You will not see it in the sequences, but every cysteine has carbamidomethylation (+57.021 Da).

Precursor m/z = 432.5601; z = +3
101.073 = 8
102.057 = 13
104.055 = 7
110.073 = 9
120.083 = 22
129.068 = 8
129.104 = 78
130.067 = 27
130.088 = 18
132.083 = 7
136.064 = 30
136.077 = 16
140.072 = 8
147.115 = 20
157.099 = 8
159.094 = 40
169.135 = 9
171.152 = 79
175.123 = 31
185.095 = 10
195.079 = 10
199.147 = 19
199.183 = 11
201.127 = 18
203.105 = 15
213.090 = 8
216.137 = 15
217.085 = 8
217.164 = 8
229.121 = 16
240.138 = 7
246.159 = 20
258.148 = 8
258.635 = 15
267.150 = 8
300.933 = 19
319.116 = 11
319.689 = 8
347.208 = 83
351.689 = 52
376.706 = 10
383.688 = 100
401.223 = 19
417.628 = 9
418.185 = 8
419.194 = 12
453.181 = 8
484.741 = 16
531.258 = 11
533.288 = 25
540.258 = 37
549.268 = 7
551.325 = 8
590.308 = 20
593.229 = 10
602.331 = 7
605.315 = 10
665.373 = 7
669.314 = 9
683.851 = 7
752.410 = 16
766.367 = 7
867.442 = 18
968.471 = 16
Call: VVETDSNFKEK (confidence 0.99)
Molecular formula: C56H90N14O21; Error: +13.9 ppm; Backbone bonds with an ion: 7 of 10; Protein match: ATP-dependent RecD2 DNA helicase (recD2, A0AAW9KAV6); Location: 40-50; Neutral mass: 1294.658 Da
Peaks accounted for:
101.073 = 8 <?>
102.057 = 13 <imm(E)>
104.055 = 7 <?>
110.073 = 9 <?>
120.083 = 22 <imm(F)>
129.068 = 8 <?>
129.104 = 78 <y1-18>
130.067 = 27 <y2-17^2>
130.088 = 18 <y1-17>
132.083 = 7 <?>
136.064 = 30 <?>
136.077 = 16 <?>
140.072 = 8 <?>
147.115 = 20 <y1>
157.099 = 8 <?>
159.094 = 40 <?>
169.135 = 9 <?>
171.152 = 79 <a2>
175.123 = 31 <?>
185.095 = 10 <?>
195.079 = 10 <?>
199.147 = 19 <b2>
199.183 = 11 <?>
201.127 = 18 <?>
203.105 = 15 <?>
213.090 = 8 <?>
216.137 = 15 <?>
217.085 = 8 <?>
217.164 = 8 <?>
229.121 = 16 <?>
240.138 = 7 <?>
246.159 = 20 <?>
258.148 = 8 <y2-18>
258.635 = 15 <?>
267.150 = 8 <?>
300.933 = 19 <?>
319.116 = 11 <?>
319.689 = 8 <?>
347.208 = 83 <?>
351.689 = 52 <?>
376.706 = 10 <y6^2>
383.688 = 100 <?>
401.223 = 19 <?>
417.628 = 9 <?>
418.185 = 8 <?>
419.194 = 12 <?>
453.181 = 8 <?>
484.741 = 16 <y8^2>
531.258 = 11 <?>
533.288 = 25 <?>
540.258 = 37 <y9-18^2>
549.268 = 7 <y9^2>
551.325 = 8 <y4>
590.308 = 20 <?>
593.229 = 10 <?>
602.331 = 7 <?>
605.315 = 10 <?>
665.373 = 7 <y5>
669.314 = 9 <?>
683.851 = 7 <?>
752.410 = 16 <y6>
766.367 = 7 <?>
867.442 = 18 <y7>
968.471 = 16 <y8>

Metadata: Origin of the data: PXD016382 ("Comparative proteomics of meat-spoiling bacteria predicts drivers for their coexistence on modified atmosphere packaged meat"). Sample conditions: material: bacterial cells; medium: meat simulation medium; time: exponential growth phase. The digestion used trypsin. Acquisition: HCD on Q Exactive HF-X.